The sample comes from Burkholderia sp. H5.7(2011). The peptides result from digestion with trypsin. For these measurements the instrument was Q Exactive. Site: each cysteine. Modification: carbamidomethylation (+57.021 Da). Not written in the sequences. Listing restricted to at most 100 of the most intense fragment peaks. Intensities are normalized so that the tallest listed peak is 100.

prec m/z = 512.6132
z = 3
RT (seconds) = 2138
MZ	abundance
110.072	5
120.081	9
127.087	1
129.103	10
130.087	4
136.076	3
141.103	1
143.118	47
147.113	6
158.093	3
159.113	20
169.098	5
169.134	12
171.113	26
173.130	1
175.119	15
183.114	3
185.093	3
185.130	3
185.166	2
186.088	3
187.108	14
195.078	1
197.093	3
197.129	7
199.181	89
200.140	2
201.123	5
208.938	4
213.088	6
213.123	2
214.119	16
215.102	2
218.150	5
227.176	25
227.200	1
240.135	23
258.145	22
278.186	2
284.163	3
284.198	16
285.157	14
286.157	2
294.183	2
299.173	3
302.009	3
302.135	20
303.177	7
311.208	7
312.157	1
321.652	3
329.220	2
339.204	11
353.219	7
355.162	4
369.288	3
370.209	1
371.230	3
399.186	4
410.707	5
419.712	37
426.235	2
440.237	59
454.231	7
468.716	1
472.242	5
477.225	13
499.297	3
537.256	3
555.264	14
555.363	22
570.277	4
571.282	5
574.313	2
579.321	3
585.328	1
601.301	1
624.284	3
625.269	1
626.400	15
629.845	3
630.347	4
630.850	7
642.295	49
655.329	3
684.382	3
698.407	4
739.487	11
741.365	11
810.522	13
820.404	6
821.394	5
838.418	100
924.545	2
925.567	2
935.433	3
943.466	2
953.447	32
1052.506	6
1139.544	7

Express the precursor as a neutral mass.
Neutral mass: 1534.818 Da; formula: (m/z − 1.00728) × 3.

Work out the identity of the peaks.
175.119: y1
303.177: y2
440.237: y3
555.264: y4
642.295: y5
321.652: y5^2
741.365: y6
838.418: y7
419.712: y7^2
953.447: y8
477.225: y8^2
1052.506: y9
1139.544: y10
570.277: y10^2
655.329: y12^2
227.176: b2
284.198: b3
698.407: b7
158.093: y1-NH3
537.256: y4-H2O
624.284: y5-H2O
625.269: y5-NH3
820.404: y7-H2O
821.394: y7-NH3
410.707: y7-H2O^2
935.433: y8-H2O
468.716: y8-NH3^2
199.181: a2
143.118: int. IG-CO
159.113: int. SV-CO
169.098: int. SV-H2O
169.134: int. PV-CO
171.113: int. IG
173.130: int. LS-CO
183.114: int. LS-H2O
185.093: int. DP-CO
187.108: int. SV
197.129: int. PV
201.123: int. LS
213.088: int. DP
215.102: int. VD
240.135: int. GLS-H2O
258.145: int. GLS
284.163: int. PVS
302.135: int. SVD
312.157: int. VDP
371.230: int. IGLS
399.186: int. SVDP
110.072: immonium H

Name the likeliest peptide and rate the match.
IIGLSVDPVSDHQR [confident]

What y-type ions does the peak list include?
y1, y2, y3, y4, y5, y6, y7, y8, y9, y10 and y12.

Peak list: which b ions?
b2, b3 and b7.